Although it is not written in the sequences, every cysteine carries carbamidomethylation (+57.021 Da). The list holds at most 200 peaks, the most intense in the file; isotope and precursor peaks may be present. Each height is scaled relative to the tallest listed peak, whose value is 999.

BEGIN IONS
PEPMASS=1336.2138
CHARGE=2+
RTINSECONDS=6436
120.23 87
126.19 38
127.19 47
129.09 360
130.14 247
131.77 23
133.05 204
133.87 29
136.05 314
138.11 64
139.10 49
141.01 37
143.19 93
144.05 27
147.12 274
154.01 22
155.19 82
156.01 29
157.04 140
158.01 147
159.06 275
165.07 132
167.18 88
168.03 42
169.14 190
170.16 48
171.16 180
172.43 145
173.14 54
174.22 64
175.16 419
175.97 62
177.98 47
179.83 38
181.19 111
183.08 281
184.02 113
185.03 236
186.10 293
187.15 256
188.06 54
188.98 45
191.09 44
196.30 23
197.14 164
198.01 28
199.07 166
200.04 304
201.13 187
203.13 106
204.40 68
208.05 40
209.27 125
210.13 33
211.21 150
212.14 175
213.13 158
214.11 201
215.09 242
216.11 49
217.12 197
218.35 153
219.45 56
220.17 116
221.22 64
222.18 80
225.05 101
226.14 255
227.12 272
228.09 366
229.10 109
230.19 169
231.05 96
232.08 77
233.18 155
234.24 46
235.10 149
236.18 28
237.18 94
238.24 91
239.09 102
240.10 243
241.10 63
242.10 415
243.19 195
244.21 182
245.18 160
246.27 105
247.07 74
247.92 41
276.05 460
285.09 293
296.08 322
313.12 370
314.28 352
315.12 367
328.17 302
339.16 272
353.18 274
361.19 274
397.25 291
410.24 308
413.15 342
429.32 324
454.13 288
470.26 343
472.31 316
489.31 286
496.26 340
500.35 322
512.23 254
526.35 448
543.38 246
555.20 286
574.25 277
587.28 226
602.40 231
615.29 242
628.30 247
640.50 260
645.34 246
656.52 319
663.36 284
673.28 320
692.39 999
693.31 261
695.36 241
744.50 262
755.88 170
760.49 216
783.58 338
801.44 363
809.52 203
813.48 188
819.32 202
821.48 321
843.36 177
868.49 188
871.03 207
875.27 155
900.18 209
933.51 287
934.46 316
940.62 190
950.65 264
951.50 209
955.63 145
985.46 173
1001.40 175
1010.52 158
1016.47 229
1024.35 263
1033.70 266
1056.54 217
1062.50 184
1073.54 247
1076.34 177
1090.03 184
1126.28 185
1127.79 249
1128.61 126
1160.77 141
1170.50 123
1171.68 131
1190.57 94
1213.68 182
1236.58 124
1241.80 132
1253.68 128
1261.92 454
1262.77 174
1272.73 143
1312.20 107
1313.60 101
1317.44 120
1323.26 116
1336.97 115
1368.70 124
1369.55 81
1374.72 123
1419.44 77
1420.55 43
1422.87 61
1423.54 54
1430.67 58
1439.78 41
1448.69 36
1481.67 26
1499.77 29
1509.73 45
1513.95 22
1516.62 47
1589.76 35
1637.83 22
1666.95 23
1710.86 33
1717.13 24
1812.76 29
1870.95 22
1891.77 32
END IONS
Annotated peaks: 120.23 (imm(F)), 129.09 (b(2)), 175.16 (y(1)), 214.11 (a(3)), 242.10 (b(3)), 361.19 (a(4)), 489.31 (a(5)), 496.26 (y(4)), 500.35 (b(5)-NH3), 574.25 (b(6)), 645.34 (a(7)), 673.28 (b(7)), 692.39 (y(6)), 693.31 (y(6) isotope), 801.44 (b(8)), 821.48 (y(7)), 934.46 (y(8)), 985.46 (b(10)), 1056.54 (b(11)), 1062.50 (y(9)), 1190.57 (y(10)), 1374.72 (y(12)), 1499.77 (y(14)-NH3), 1870.95 (y(18))
Candidate: AGIFQGVQPSAVAALAQQLEPVSFSR
Match confidence: secure, 99%
Mass error: +0.0 ppm
Bonds covered: 15 of 25
Protein match: CRP-like cAMP-activated global transcriptional regulator (MSMEG_0539, A0QPW2)
Position in protein: 8-33
Measured neutral mass: 2670.413 Da
Stretches of unproven order: A1-G2, F4-G6, P9-S10, V12-A14, L15-A16, P21-V22, S23-S25

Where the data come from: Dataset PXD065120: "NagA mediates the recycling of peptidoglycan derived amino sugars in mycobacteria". Biological source: Mycolicibacterium smegmatis. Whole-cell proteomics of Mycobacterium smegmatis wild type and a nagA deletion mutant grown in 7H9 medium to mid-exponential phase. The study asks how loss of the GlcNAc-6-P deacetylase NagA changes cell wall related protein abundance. The sample: material: whole cells; medium: Middlebrook 7H9; time: mid-exponential phase (OD600 0.8); genotype: nagA deletion mutant. Enzymatic digestion was performed using trypsin. The measurements were made on Orbitrap Fusion. Fragment tolerance: 0.5 m/z.